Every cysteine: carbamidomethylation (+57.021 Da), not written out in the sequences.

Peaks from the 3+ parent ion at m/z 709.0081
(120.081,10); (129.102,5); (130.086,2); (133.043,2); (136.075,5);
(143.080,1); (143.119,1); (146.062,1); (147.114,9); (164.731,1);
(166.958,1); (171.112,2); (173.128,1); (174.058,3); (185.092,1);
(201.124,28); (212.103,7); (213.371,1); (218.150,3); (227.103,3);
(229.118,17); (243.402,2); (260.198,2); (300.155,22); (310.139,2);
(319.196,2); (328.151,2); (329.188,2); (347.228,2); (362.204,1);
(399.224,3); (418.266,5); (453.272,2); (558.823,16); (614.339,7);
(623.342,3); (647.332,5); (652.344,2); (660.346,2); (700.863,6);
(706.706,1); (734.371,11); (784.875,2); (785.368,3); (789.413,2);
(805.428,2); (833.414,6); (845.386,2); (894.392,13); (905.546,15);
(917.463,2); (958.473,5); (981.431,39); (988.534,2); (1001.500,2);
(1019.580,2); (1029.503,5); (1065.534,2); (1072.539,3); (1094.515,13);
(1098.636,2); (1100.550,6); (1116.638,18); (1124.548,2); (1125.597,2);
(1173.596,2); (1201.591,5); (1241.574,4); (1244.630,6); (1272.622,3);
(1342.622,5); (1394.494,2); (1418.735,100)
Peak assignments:
147.114 → y1
260.198 → y2
347.228 → y3
418.266 → y4
647.332 → y6
734.371 → y7
894.392 → y8
981.431 → y9
1094.515 → y10
1241.574 → y11
1342.622 → y12
784.875 → y14++
229.118 → b2
300.155 → b3
399.224 → b4
129.102 → y1-H2O
130.086 → y1-NH3
201.124 → a2
143.119 → internal AV-CO
171.112 → internal AV
185.092 → internal SP
227.103 → internal PE
310.139 → internal PET-H2O
328.151 → internal PET
120.081 → imm(F)
133.043 → imm(C(cam))
What it could be:
* DIAVASPETFLSCSNDASIK (prob. 99%)
Theoretical neutral mass: 2124.0045 Da; Cleavages seen: 15 of 19; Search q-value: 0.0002; Source protein: Phospholipase A-2-activating protein (LOC113502317, A0A7E5WG13); Location: 195-214; Taxon: Trichoplusia ni; Residues whose order the peaks leave open: D1-I2, A5-S6, P7-E8, N15-D16

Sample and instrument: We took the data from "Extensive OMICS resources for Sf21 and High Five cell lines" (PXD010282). The study's record names Spodoptera frugiperda and Trichoplusia ni. Digestion enzyme: trypsin. Processing: isotope clusters collapsed and converted to charge 1; other peaks left as measured.